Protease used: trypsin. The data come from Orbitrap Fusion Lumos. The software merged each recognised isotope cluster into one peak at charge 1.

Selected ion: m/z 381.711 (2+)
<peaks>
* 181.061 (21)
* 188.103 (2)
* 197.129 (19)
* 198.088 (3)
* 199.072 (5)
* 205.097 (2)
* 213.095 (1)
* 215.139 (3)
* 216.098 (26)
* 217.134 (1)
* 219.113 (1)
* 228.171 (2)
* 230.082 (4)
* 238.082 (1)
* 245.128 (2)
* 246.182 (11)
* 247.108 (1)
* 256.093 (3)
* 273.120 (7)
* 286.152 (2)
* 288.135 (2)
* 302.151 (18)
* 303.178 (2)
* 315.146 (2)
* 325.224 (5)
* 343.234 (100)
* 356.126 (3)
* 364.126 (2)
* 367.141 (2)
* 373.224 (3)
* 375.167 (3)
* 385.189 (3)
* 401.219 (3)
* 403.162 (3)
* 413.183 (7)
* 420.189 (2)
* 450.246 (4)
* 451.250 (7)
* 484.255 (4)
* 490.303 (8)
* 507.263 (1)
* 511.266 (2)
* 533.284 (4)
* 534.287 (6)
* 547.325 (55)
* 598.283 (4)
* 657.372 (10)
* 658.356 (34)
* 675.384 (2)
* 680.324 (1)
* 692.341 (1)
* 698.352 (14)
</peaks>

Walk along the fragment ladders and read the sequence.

Given a precursor m/z of 381.711 and a charge of 2+, the neutral mass equals 761.407 Da.

y ladder as read from the C-terminus, with water plus a proton (19.018) as the base:
y2 246.182: +227.164 = tentatively K + V, order unknown
y3 343.234: +97.052 = P
y4 490.303: +147.069 = F
y5 547.325: +57.022 = G
y6 675.384: +128.059 = Q
Taking the last y ion from MH+ leaves 87.03 = S

b ladder as read from the N-terminus, with a proton (1.007) as the base:
b2 216.098: +215.091 = tentatively N + T, or Q + S, order unknown
b3 273.120: +57.022 = G
b4 420.189: +147.069 = F
Going from the last b ion to the whole peptide (MH+ minus water): 324.22 = a gap (residues unknown)

Partial sequence: SQGFP[gap 227.164].

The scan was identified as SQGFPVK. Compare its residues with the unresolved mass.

Gap 227.164 -> VK (227.163)
The whole peptide comes to 761.407 Da, against 761.407 measured.

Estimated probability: 99%
Peaks accounted for: {"a2": 188.103, "internal PV": 197.129, "b2-18": 198.088, "b2-17": 199.072, "internal GF": 205.097, "b2": 216.098, "internal FP-28": 217.134, "y2-18": 228.171, "internal FP": 245.128, "y2": 246.182, "b3-17": 256.093, "b3": 273.120, "internal GFP": 302.151, "y3-18": 325.224, "y3": 343.234, "internal GFPV": 401.219, "b4-17": 403.162, "b4": 420.189, "y4": 490.303, "y5": 547.325, "y6-17": 658.356, "y6": 675.384}